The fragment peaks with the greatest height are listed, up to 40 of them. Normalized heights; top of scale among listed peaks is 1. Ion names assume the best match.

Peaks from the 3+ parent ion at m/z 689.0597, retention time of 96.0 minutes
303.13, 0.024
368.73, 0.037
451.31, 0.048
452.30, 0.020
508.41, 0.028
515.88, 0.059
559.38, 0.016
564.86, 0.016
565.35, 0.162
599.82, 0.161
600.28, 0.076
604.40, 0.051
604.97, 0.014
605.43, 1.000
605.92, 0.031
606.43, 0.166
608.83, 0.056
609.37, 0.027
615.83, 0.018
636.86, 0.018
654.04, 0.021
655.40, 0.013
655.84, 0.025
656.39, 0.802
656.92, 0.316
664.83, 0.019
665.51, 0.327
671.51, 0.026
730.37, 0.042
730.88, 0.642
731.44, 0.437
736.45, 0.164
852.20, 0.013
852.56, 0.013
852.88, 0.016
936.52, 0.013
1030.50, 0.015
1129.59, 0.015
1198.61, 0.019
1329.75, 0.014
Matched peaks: 451.31 [y1 +K[+304.2071]] | 508.41 [y2 +G] | 605.43 [y3 +P] | 303.13 [y3^2+] | 736.45 [y4 +M] | 368.73 [y4^2+] | 655.84 [y10^2+] | 515.88 [b7^2+] | 565.35 [b8^2+ +V] | 608.83 [b9^2+ +S] | 1329.75 [b10 +L] | 665.51 [b10^2+] | 730.88 [b11^2+ +M] | 599.82 [b9-H2O^2+] | 452.30 [y1 M+1]
Likeliest peptide: [+304.2071]-TTTFGAFVSLMPGK[+304.2071]
Confidence: 99%
Formula: C83[13C]14H155N17[15N]4O25S | Calculated monoisotopic mass: 2064.1575 Da | Precursor error: -0.1 ppm | Share of listed intensity explained: 56% | Backbone bonds with an ion: 8 of 13 | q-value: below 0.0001 | Protein match: Polyribonucleotide nucleotidyltransferase (pnp, A0A291QHG1) | Position in protein: 661-674 | Species: Streptomyces formicae

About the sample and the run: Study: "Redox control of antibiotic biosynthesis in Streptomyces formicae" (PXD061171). The biological material was derived from Streptomyces formicae. Sample details: material: whole-cell biomass; medium: SFM agar; time: 5 days growth. Digest: trypsin. The instrument was Orbitrap Eclipse, and the fragmentation method was CID. The fragment scans are low resolution (about ±0.5 m/z).